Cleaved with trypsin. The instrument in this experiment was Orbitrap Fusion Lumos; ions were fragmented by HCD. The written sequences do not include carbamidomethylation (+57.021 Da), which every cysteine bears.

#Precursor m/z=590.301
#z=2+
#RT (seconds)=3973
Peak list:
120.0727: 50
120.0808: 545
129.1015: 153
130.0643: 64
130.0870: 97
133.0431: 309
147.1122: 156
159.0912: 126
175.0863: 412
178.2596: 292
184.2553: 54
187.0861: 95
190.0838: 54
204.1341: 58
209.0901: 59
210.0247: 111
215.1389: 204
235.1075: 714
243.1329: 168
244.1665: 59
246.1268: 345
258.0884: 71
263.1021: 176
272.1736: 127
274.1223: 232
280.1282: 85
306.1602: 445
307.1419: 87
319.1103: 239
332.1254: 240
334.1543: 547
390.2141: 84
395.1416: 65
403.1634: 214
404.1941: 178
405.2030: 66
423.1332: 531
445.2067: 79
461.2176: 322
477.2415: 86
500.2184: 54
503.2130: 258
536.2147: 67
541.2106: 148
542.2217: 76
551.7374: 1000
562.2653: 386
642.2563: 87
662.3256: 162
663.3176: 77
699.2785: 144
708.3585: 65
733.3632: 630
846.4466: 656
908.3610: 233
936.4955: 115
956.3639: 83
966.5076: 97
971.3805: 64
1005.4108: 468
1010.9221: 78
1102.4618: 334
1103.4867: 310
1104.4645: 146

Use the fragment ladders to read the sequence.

Neutral mass 1178.587 Da (precursor m/z 590.301, 2+).

Start at 19.018 (water plus a proton) and follow the y series from the C-terminus:
y1 147.1122: +128.0944 = K
y2 204.1341: +57.0219 = G
y3 390.2141: +186.0800 = W
y4 477.2415: +87.0274 = S
y6 662.3256: +185.0841 = a gap (could be A + N, or G + Q, in either order)
y7 733.3632: +71.0376 = A
y8 846.4466: +113.0834 = L/I
MH+ minus the last y ion: 333.15 = a gap (could be F + W, in either order)

What the steps support is [333.15 Da]LA[185.0841 Da]SWGK; they leave the rest open. Read L as L or I.

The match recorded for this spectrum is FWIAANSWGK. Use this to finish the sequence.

Gap 333.15 -> FW (333.148)
Gap 185.0841 -> AN (185.080)
Calculated mass 1178.587 Da; observed 1178.587 Da.

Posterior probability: 0.99
Labelled peaks: immonium F = 120.08, y1-H2O = 129.10, y1-NH3 = 130.09, y1 = 147.11, immonium W = 159.09, y2 = 204.13, a2 = 306.16, b2 = 334.15, y3 = 390.21, y4 = 477.24, y6 = 662.33, y7 = 733.36, y8 = 846.45